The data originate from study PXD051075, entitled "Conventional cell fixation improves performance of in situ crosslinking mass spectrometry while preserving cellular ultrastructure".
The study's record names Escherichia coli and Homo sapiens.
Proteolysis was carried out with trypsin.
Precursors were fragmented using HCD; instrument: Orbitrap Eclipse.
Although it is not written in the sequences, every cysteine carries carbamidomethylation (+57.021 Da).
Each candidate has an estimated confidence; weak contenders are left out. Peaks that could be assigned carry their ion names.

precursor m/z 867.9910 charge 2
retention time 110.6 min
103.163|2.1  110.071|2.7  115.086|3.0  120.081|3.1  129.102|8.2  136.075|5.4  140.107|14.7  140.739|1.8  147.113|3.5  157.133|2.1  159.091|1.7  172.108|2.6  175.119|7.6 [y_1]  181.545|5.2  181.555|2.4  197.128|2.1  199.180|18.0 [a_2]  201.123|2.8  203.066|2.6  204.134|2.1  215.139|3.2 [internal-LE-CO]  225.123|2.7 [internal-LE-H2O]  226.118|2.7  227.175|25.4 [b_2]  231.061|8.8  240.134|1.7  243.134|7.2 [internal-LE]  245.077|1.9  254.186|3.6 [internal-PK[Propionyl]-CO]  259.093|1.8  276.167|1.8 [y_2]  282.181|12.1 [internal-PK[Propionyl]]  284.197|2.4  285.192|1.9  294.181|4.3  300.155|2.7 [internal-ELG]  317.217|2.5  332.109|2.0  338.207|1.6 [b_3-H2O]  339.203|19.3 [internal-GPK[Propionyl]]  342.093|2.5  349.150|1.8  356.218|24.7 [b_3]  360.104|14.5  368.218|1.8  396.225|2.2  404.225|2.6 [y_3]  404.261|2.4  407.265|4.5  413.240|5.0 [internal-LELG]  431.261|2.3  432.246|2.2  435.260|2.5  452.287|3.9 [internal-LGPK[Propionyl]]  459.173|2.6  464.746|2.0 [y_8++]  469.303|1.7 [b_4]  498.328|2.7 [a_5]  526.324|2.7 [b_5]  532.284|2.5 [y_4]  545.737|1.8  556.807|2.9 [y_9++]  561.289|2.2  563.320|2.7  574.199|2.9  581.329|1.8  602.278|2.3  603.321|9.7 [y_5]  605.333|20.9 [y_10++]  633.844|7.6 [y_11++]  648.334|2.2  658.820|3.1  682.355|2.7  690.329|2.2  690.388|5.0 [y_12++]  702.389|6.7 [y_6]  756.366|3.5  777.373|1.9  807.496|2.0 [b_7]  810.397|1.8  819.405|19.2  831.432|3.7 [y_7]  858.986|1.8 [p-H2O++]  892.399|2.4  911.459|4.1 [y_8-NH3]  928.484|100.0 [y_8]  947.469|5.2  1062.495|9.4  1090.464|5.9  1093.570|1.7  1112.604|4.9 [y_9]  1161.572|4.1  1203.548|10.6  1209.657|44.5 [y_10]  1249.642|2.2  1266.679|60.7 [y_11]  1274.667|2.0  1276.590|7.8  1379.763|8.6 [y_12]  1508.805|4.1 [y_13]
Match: LLELGPK[Propionyl]PEVAQQTR
Est. probability: 90%
Elemental formula: C77H131N21O24
Monoisotopic mass: 1733.9676 Da
Matched intensity: 65%
Cleavages seen: 13 of 14
Neutral mass: 1733.967 Da